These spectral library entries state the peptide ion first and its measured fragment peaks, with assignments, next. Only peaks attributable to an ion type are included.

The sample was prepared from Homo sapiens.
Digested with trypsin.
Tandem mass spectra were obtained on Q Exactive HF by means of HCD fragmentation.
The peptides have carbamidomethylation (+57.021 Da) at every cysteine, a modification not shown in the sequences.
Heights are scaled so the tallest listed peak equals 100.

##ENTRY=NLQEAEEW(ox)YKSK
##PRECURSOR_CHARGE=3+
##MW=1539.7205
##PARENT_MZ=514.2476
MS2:
129.1024, 98.3 [y1-18]; 130.0865, 16.8 [y1-17]; 136.0761, 22.4 [imm Y]; 147.1132, 18.8 [y1];
200.1395, 53.1 [a2]; 228.1341, 12.2 [b2]; 234.1455, 24.7 [y2]; 328.1981, 13.8 [a3];
428.7216, 100.0 [y6^2]; 525.3075, 13.9 [y4]; 584.2690, 15.4 [y9-18^2]; 648.2881, 18.4 [y10-18^2];
648.7938, 33.8 [y10-17^2]; 727.3715, 16.1 [y5]; 856.4326, 56.1 [y6]; 985.4630, 6.5 [y7];
1056.5017, 10.9 [y8]
ID confidence: 0.90

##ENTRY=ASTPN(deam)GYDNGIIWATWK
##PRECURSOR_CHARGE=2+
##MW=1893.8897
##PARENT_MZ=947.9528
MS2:
129.1024, 3.5 [y1-18]; 130.0866, 5.1 [y1-17]; 136.0760, 5.0 [imm Y]; 147.1133, 7.8 [y1];
159.0772, 1.9 [b2]; 159.0918, 12.9 [imm W]; 171.1131, 1.5 [int GI]; 213.0875, 2.1 [int PN(deam)];
242.1126, 8.9 [b3-18]; 270.1089, 4.6 [int PN(deam)G]; 315.1829, 1.5 [y2-18]; 333.1922, 15.9 [y2];
433.1742, 3.3 [int PN(deam)GY]; 434.2411, 13.7 [y3]; 505.2807, 11.3 [y4]; 548.2007, 9.7 [int PN(deam)GYD];
691.3586, 18.5 [y5]; 804.4493, 11.4 [y6]; 809.3922, 5.4 [y14-18^2]; 809.8864, 9.7 [y14-17^2];
818.3956, 100.0 [y14^2]; 859.9161, 9.9 [y15-18^2]; 868.9171, 9.4 [y15^2]; 974.5460, 6.4 [y8];
1088.5890, 9.3 [y9]; 1203.6135, 8.2 [y10]; 1366.6693, 5.3 [y11]; 1423.6973, 7.2 [y12];
1538.7385, 9.4 [y13]; 1618.7510, 1.8 [y14-17]; 1635.7784, 9.6 [y14]
ID confidence: 0.99